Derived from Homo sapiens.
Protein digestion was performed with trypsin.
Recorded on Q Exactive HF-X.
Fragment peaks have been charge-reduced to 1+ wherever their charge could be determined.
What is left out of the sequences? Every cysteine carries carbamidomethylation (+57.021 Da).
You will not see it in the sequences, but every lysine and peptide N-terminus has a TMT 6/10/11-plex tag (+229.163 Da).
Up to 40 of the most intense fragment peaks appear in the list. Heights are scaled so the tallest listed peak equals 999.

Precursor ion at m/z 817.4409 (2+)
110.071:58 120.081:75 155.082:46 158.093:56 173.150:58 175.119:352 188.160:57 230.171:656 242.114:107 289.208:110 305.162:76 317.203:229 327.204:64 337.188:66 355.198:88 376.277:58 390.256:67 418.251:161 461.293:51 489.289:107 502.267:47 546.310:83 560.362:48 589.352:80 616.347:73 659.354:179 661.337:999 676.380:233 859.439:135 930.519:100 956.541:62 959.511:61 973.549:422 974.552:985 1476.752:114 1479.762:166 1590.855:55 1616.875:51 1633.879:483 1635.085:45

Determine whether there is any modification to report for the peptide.
None.

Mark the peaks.
ion	m/z
y1	175.119
y6	676.380
y9	973.549
b1	317.203
b2	418.251
b3	489.289
b4	546.310
b5	661.337
b7	859.439
y1-NH3	158.093
y2-NH3	305.162
a1	289.208
a2	390.256
a3	461.293
p	1633.879
int(PG)	155.082
int(PGS)	242.114
int(TVPG)	355.198
int(PGSLF)	502.267
immonium F	120.081
tag ion	230.171

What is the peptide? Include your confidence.
STAGDPTVPGSLFR
Estimated confidence: high
Next best: n/a

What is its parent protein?
Conserved oligomeric Golgi complex subunit 1 (COG1, Q8WTW3), residues 942 to 955.

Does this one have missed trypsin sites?
Count: 0.

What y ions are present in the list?
y1, y6 and y9.